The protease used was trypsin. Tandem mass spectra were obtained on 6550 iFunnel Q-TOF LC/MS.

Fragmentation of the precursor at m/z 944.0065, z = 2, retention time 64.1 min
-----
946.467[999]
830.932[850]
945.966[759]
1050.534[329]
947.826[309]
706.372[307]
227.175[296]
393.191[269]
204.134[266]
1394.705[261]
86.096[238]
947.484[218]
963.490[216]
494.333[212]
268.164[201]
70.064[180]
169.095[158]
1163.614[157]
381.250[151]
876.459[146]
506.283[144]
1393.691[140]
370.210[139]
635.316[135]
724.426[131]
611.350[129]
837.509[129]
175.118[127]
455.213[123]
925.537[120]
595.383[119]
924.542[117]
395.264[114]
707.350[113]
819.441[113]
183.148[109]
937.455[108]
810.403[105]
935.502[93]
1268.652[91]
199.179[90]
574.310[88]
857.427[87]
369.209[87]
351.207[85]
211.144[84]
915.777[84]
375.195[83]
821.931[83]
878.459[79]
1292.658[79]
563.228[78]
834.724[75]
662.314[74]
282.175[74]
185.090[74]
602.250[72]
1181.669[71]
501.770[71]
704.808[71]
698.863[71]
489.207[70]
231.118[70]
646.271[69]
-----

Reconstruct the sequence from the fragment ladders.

Precursor neutral mass is 1885.998 Da (m/z 944.0065, charge state 2+).

y ions in order from the C-terminus, measured from water plus a proton (19.018):
y1 175.118: +156.100 = R
y3 393.191: +218.073 = a gap consistent with A + M(+15.99), or M + S
y4 506.283: +113.092 = L/I
y5 635.316: +129.033 = E
y7 819.441: +184.125 = a gap consistent with A + L/I
y8 876.459: +57.018 = G
y9 963.490: +87.031 = S
y10 1050.534: +87.044 = S
y11 1163.614: +113.080 = L/I
y12 1292.658: +129.044 = E
y13 1393.691: +101.033 = T
MH+ - last y ion: 493.31 = an open gap

For the b series, read from the N-terminus and start from a proton (1.007):
b2 227.175: +226.168 = maybe L/I + L/I
b4 395.264: +168.089 = a gap consistent with A + P
b5 494.333: +99.069 = V
b6 595.383: +101.050 = T
b7 724.426: +129.043 = E
b8 837.509: +113.083 = L/I
b9 924.542: +87.033 = S
b? 1181.669: +257.127 = a gap consistent with A + W, or E + K

Given the precursor mass, the b ion at 1181.669 and the y ion at 819.441 break bonds that are 113.10 apart: L/I
Given the precursor mass, the b ion at 1181.669 and the y ion at 635.316 break bonds that are 71.03 apart: A

Together the steps give [gap 226.168][gap 168.089]VTELSSGLAEL[gap 218.073]R, with each open stretch written as its mass. L stands for leucine or isoleucine, which have the same mass.

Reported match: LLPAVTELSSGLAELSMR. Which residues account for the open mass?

226.168 = LL (calculated 226.168)
168.089 = PA (calculated 168.090)
218.073 = SM (calculated 218.073)
Peptide mass: 1886.018 Da (calculated).

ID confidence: 0.99
Peak labels: imm P (70.06), imm L/I (86.10), internal PA (169.10), y1 (175.12), internal LP-CO (183.15), a2 (199.18), internal LP (211.14), b2 (227.18), internal PAV (268.16), internal LPAV (381.25), y3 (393.19), b4 (395.26), b5 (494.33), y4 (506.28), b6 (595.38), y5 (635.32), b7 (724.43), y7 (819.44), y16-H2O²⁺ (821.93), y16²⁺ (830.93), b8 (837.51), y8 (876.46), y17-H2O²⁺ (878.46), b9 (924.54), precursor-NH3²⁺ (935.50), y9-NH3 (946.47), y9 (963.49), y10 (1050.53), y11 (1163.61), b12 (1181.67), y12 (1292.66), y13 (1393.69)